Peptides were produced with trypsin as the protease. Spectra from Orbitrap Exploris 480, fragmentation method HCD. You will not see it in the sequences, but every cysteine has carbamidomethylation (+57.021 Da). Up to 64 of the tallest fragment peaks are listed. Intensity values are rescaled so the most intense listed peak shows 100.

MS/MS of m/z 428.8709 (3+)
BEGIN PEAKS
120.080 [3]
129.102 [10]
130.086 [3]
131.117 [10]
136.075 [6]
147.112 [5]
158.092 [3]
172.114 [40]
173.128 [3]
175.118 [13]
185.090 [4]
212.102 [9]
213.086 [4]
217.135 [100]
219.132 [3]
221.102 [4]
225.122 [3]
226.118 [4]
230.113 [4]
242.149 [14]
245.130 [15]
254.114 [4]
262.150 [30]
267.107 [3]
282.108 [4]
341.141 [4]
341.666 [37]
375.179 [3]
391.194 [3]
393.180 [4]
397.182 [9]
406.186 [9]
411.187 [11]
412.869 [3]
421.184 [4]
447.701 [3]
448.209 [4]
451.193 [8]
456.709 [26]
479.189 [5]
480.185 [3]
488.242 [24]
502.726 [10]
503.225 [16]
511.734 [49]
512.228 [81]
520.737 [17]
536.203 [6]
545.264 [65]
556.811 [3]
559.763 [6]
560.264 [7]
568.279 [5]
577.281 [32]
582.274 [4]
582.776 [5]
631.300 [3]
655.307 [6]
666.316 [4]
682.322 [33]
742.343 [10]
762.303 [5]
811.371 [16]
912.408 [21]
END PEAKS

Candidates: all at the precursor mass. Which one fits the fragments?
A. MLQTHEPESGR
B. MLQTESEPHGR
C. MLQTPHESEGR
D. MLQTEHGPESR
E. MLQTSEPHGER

Pick D, MLQTEHGPESR.

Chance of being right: 0.99
Peaks accounted for:
175.118	y1
262.150	y2
391.194	y3
488.242	y4
545.264	y5
682.322	y6
341.666	y6^2
811.371	y7
406.186	y7^2
912.408	y8
456.709	y8^2
520.737	y9^2
577.281	y10^2
245.130	b2
512.228	b9^2
158.092	y1-NH3
397.182	y7-H2O^2
447.701	y8-H2O^2
511.734	y9-H2O^2
568.279	y10-H2O^2
503.225	b9-H2O^2
217.135	a2
212.102	internal QT-H2O
230.113	internal QT
242.149	internal LQ
267.107	internal EH